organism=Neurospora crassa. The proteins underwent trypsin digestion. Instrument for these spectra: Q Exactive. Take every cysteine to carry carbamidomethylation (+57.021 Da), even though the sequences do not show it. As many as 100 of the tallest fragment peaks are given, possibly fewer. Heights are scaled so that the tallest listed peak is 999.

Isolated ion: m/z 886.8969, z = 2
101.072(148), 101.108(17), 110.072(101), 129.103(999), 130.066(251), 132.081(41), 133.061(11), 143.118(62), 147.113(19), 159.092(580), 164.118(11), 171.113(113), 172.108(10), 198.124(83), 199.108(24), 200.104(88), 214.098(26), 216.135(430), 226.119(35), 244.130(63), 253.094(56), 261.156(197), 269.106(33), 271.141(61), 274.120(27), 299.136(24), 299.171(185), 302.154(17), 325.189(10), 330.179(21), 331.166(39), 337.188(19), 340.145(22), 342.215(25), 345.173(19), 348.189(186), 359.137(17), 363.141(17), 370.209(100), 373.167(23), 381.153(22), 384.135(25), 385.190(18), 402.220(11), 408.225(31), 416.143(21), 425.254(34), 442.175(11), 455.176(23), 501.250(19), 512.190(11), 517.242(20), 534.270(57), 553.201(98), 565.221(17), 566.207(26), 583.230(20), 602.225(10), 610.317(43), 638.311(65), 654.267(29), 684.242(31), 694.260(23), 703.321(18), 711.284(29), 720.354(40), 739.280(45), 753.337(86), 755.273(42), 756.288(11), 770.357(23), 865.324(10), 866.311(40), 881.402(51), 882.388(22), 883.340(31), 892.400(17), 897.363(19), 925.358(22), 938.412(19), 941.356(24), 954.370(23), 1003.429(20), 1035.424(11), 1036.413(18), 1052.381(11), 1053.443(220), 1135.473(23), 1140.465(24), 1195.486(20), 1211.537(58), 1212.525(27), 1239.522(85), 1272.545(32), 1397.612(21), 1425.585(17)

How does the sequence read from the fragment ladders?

The neutral mass calculated from the precursor m/z 886.8969 and charge 2+ is 1771.779 Da.

y series | from C-terminus | start H2O + H+ (19.018):
y1 133.061: +114.043 = N
y2 261.156: +128.095 = K
y3 348.189: +87.033 = S
y4 534.270: +186.081 = W
y5 720.354: +186.084 = W
y7 892.400: +172.046 = possibly D + G (order not shown)
y9 1135.473: +243.073 = possibly D + Q, or E + N (order not shown)
y10 1272.545: +137.072 = H
Remaining mass between the last y ion and MH+: 500.24 = residues left unassigned

b ions in order from the N-terminus, measured from a proton (1.007):
b2 171.113: +170.106 = possibly A + V, or G + L/I (order not shown)
b3 299.171: +128.058 = Q
b4 370.209: +71.038 = A
b5 501.250: +131.041 = M
b6 638.311: +137.061 = H
b7 753.337: +115.026 = D
b8 881.402: +128.065 = Q
b9 938.412: +57.010 = G
b10 1053.443: +115.031 = D
b11 1239.522: +186.079 = W
b12 1425.585: +186.063 = W
Gap between the last b ion and the whole peptide (MH+, less water): 329.19 = residues left unassigned

Combined: (170.106 Da)QAMHDQGDWWSKN. These steps give only the mass of each gap.

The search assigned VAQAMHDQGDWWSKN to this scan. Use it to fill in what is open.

VA accounts for the 170.106 gap (calc. 170.106).
The peptide's calculated mass is 1771.774 Da.

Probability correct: 99%
Assigned peaks: 101.072 (immonium Q); 101.108 (immonium K); 110.072 (immonium H); 133.061 (y1); 143.118 (a2); 159.092 (immonium W); 171.113 (b2); 172.108 (int. AQ-CO); 198.124 (int. SK-H2O); 200.104 (int. AQ); 216.135 (int. SK); 244.130 (y2-NH3); 253.094 (int. HD); 261.156 (y2); 269.106 (int. MH); 271.141 (int. AQA); 274.120 (int. WS); 299.171 (b3); 330.179 (y3-H2O); 331.166 (y3-NH3); 340.145 (int. AMH); 342.215 (a4); 345.173 (int. WW-CO); 348.189 (y3); 359.137 (int. GDW); 370.209 (b4); 373.167 (int. WW); 381.153 (int. HDQ); 384.135 (int. MHD); 416.143 (int. DQGD); 501.250 (b5); 512.190 (int. MHDQ); 517.242 (y4-NH3); 534.270 (y4); 610.317 (a6); 638.311 (b6); 703.321 (y5-NH3); 720.354 (y5); 753.337 (b7); 881.402 (b8); 892.400 (y7); 938.412 (b9); 1003.429 (y8-NH3); 1035.424 (b10-H2O); 1036.413 (b10-NH3); 1053.443 (b10); 1135.473 (y9); 1239.522 (b11); 1272.545 (y10); 1397.612 (a12); 1425.585 (b12)